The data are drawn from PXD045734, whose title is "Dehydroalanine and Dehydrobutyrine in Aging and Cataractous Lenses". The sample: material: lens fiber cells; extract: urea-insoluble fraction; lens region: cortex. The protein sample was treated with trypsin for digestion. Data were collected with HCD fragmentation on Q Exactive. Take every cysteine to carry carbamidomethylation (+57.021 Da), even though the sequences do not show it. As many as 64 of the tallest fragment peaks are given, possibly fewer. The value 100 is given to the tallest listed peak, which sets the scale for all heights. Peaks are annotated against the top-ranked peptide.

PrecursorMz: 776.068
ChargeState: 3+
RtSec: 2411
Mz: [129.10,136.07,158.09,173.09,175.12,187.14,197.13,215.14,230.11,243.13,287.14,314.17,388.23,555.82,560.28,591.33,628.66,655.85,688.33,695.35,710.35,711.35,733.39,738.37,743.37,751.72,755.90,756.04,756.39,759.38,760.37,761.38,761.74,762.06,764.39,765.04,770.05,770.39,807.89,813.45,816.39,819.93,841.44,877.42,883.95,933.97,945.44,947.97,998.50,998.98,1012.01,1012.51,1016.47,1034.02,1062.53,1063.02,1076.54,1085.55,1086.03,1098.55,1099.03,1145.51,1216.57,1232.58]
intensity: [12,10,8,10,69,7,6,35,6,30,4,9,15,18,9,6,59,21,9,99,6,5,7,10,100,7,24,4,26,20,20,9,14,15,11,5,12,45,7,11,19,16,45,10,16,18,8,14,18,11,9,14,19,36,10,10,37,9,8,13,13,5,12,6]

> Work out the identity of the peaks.
- 158.09: y1-NH3
- 175.12: y1
- 215.14: a2
- 243.13: b2
- 287.14: y2-NH3
- 314.17: b3
- 555.82: b9^2
- 560.28: y4
- 591.33: b10^2
- 655.85: b11^2
- 688.33: y5
- 695.35: y17^3
- 738.37: y18^3
- 743.37: y12^2
- 755.90: b13^2
- 770.05: parent-H2O^3
- 770.39: parent-NH3^3
- 807.89: y13^2
- 813.45: a7
- 816.39: y6
- 819.93: b14^2
- 841.44: b7
- 877.42: y14-NH3^2
- 883.95: b15^2
- 933.97: y15-NH3^2
- 945.44: y7
- 998.50: y16-NH3^2
- 1012.01: b17^2
- 1012.51: b17^2+i
- 1016.47: y8
- 1034.02: y17-NH3^2
- 1076.54: b18^2
- 1145.51: y9

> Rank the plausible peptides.
LEAELREIRAEAEQQQQER
Certainty: 99%